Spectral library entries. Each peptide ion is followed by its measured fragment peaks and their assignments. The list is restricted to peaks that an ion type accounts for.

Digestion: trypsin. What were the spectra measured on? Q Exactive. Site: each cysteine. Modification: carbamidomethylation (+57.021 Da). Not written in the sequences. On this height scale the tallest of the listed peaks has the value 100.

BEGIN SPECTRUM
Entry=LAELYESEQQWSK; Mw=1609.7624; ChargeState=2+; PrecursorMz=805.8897
m/z (Th),intensity,Annotation
101.0715,9,immonium Q
102.0555,8,immonium E
129.1028,8,y1-H2O
130.0865,7,y1-NH3
136.0757,57,immonium Y
147.1128,11,y1
157.1340,48,a2
185.1284,94,b2
201.0872,24,int. AE
234.1449,12,y2
243.1337,7,int. EL
249.1592,7,int. LY-CO
277.1565,7,int. LY
286.1761,8,a3
293.1119,8,int. YE
314.1705,100,b3
406.1989,7,int. ELY
420.2259,31,y3
530.2690,8,y4-H2O
548.2773,9,y4
659.3090,10,y5-NH3
676.3368,8,y5
788.3867,8,b7-H2O
892.4209,52,y7
1003.4300,9,y8-H2O
1021.4532,51,y8
1184.5249,74,y9
1297.5897,10,y10
END SPECTRUM
Reliability: 0.99